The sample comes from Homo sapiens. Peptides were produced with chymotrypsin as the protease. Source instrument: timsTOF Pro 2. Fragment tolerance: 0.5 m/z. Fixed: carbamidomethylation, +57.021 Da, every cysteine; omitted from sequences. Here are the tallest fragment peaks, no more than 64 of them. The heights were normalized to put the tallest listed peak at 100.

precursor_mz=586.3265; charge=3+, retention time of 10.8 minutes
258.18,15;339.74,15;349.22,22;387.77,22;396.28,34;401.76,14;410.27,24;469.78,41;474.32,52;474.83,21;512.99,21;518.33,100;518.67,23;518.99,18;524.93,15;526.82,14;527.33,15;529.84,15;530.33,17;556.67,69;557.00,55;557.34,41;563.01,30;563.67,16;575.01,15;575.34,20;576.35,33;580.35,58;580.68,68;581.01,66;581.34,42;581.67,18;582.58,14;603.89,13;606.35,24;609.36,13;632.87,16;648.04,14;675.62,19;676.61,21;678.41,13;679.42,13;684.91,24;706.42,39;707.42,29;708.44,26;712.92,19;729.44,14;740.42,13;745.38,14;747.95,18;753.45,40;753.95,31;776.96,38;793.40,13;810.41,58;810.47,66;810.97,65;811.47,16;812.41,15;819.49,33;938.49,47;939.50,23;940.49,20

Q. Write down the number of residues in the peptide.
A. Number of residues: 15.

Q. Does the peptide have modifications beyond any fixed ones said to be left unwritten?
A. No, none.

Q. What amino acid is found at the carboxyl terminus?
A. A, alanine.

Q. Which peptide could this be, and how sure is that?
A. {"HNLKNVIKEKYGKDA": "almost certain"}

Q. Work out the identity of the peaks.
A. b14^3+ (556.67) | parent-H2O^3+ (580.68) | y7 (810.41) | b8^2+ (474.32) | y8 (938.49) | y8^2+ (469.78) | y13^2+ (753.45) | b6 (706.42) | b13^2+ (776.96) | b7 (819.49) | b7^2+ (410.27) | y8 isotope (939.50) | b12^2+ (712.92) | y11^2+ (632.87) | b9-H2O^2+ (529.84) | y7-NH3 (793.40) | a6 (678.41)

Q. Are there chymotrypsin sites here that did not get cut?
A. Yes, 2; the enzyme did not cut after L3 and Y11.

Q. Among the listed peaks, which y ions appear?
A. y7, y8, y11 and y13.

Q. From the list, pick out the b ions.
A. b6, b7, b8, b12, b13 and b14.

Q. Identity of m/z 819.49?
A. The ion at m/z 819.49 is b7, corresponding to the first 7 residues (HNLKNVI), charge 1+.